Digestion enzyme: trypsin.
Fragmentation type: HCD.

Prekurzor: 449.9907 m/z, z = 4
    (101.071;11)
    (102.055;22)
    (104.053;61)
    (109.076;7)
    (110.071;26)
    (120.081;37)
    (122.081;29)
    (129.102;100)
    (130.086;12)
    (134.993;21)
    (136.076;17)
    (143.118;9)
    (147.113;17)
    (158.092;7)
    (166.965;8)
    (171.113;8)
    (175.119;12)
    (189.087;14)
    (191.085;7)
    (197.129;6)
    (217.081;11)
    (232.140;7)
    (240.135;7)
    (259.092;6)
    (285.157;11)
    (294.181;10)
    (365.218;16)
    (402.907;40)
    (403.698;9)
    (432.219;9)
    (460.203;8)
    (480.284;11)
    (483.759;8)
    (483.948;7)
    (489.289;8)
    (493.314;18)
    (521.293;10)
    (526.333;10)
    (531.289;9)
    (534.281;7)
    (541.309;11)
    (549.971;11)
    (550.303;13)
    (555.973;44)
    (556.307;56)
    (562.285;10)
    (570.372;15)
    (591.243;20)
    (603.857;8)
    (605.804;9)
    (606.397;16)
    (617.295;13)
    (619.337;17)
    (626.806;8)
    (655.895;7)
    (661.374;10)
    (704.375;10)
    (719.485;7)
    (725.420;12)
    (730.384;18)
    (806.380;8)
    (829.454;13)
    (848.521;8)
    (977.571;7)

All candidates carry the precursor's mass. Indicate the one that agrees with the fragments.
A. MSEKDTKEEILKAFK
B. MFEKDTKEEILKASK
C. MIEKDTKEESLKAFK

A - MSEKDTKEEILKAFK. b and y ions matched in the spectrum: 16 for A, 2 for B and 7 for C.

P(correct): 99%
Assignments:
ion	m/z
imm. E	102.055
imm. M	104.053
imm. F	120.081
y1-H2O+	129.102
y1-NH3+	130.086
y1+	147.113
a2+	191.085
y2+	294.181
y3+	365.218
y10+++	402.907
SEKD internal	460.203
y8-H2O++	480.284
y12+++	483.948
y8++	489.289
y4+	493.314
y14+++	555.973
y14+++ iso1	556.307
b5+	591.243
y10++	603.857
y5+	606.397
y11++	661.374
y6+	719.485
y12++	725.420
y7+	848.521
y8+	977.571